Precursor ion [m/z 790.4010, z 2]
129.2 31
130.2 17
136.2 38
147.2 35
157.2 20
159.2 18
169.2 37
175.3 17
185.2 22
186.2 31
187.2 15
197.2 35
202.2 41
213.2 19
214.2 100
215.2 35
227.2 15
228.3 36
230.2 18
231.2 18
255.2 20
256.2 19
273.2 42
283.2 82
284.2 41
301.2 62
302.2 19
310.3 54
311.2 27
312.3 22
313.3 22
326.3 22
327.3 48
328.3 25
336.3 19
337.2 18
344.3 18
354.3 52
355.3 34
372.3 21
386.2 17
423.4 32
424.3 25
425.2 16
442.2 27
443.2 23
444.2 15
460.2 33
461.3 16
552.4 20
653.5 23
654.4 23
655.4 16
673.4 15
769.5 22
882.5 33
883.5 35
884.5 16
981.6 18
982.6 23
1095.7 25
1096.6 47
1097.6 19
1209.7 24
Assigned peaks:
147.2 → y1 +K
310.3 → y2 +Y
423.4 → y3 +I
552.4 → y4 +E
653.5 → y5 +T
882.5 → y7 +ND
981.6 → y8 +V
1095.7 → y9 +N
214.2 → b2 +VN
301.2 → b3 +S
372.3 → b4 +A
129.2 → y1-H2O
197.2 → b2-NH3
283.2 → b3-H2O
354.3 → b4-H2O
186.2 → a2
273.2 → a3
344.3 → a4
136.2 → immonium Y
Candidate peptides:
1) VNSAINVNDTEIYK: confident
Theoretical neutral mass: 1578.7890 Da | Error: -1.0 ppm | Taxon: Apis mellifera | Order not shown by the fragments: V1-N2, N8-D9

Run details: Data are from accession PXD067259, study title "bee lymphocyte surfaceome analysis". Biological source: Apis mellifera. Recorded for this sample: material: hemocytes; extract: cell-surface tryptic shaving peptides. Protein digestion was performed with trypsin. The instrument in this experiment was Orbitrap Exploris 240; ions were fragmented by HCD. The fragment scans are low resolution (about ±0.5 m/z).